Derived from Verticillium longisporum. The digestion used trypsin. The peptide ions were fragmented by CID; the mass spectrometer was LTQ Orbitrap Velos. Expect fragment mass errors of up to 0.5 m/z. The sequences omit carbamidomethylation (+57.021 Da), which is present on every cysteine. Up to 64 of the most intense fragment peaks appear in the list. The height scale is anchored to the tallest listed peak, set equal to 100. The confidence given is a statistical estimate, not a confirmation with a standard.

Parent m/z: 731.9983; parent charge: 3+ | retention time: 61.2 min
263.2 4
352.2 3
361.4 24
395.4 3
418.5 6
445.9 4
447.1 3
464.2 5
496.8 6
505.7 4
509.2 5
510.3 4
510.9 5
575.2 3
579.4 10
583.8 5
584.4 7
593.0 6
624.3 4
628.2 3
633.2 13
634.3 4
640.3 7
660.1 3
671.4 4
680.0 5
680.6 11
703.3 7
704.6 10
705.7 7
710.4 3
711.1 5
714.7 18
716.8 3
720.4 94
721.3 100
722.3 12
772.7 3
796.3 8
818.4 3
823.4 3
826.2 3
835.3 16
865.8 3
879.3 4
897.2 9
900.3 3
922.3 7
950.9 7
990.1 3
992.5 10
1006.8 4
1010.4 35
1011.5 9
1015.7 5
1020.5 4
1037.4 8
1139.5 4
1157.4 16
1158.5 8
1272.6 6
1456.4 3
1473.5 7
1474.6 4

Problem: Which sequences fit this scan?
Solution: TPTFWYTLFDSNPDNTM[Oxidation]K
Estimated confidence: 99%

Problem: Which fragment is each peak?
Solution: 721.3 y6; 1010.4 b8; 361.4 y6++; 835.3 y7; 1157.4 b9; 633.2 b5; 722.3 y6 M+1; 680.6 b11++; 992.5 b8-H2O; 579.4 b9++; 1011.5 b8 M+1; 897.2 b7; 796.3 b6; 1037.4 y9; 1158.5 b9 M+1; 640.3 y11-H2O++; 1473.5 b12; 922.3 y8; 950.9 b16++; 1272.6 b10; 509.2 y4; 1139.5 b9-H2O; 624.3 y5; 634.3 b5 M+1; 879.3 b7-H2O; 1474.6 b12 M+1; 900.3 b15++

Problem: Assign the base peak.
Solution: m/z 721.3 is labelled y6, which refers to the last 6 residues (PDNTMK), charge 1+.

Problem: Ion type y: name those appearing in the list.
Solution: y4, y5, y6, y7, y8 and y9.

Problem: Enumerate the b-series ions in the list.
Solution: b5, b6, b7, b8, b9, b10, b11, b12, b15 and b16.